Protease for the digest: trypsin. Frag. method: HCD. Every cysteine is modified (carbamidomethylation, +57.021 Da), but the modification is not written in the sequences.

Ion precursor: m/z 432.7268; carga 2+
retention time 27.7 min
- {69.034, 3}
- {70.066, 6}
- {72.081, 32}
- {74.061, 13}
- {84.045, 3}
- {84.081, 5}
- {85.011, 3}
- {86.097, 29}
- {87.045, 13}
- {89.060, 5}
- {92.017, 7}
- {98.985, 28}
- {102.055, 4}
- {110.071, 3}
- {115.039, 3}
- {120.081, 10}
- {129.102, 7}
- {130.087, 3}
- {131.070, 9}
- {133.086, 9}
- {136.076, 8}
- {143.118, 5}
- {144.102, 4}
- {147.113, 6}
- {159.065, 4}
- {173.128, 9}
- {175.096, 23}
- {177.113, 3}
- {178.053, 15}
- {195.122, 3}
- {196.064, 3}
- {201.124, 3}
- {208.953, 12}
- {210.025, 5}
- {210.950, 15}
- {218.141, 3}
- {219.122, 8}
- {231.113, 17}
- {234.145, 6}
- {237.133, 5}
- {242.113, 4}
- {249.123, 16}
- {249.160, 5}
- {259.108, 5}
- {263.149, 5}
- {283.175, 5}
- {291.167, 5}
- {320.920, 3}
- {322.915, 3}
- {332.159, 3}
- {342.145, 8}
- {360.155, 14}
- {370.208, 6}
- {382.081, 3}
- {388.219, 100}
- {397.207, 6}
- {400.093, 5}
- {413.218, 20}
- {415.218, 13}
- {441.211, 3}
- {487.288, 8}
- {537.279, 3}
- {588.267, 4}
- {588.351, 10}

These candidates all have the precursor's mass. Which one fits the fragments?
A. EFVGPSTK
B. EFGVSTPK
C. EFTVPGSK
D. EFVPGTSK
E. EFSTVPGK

Selected: C, EFTVPGSK.

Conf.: 99%
Ions assigned: {"147.113": "y1 +K", "234.145": "y2 +S", "291.167": "y3 +G", "388.219": "y4 +P", "487.288": "y5 +V", "129.102": "y1-H2O", "130.087": "y1-NH3", "370.208": "y4-H2O", "259.108": "b2-H2O", "360.155": "b3-H2O", "102.055": "a1", "249.123": "a2", "242.113": "internal PGS", "70.066": "immonium P", "72.081": "immonium V", "74.061": "immonium T", "84.045": "immonium E-H2O", "84.081": "immonium K-NH3", "120.081": "immonium F"}